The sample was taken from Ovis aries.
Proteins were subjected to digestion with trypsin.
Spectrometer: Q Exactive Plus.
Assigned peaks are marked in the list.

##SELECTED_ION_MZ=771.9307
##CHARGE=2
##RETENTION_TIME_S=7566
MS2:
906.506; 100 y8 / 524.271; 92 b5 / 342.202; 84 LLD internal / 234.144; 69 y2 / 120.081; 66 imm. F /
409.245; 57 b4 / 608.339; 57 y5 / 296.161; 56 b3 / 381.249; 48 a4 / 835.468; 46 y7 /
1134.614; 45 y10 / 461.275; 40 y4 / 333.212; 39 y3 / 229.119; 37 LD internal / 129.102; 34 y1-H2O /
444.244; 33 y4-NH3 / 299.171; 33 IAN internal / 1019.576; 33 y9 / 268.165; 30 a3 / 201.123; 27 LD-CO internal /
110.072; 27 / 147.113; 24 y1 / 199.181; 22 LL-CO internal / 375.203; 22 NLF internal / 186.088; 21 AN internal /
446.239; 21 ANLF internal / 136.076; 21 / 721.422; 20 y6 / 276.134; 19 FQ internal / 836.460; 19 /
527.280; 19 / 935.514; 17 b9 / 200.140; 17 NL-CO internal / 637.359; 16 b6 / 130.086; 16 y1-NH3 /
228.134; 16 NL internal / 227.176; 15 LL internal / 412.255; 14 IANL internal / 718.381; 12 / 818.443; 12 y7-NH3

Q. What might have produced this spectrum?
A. [-17.0265]-QALLDIANLFQVSK [0.99]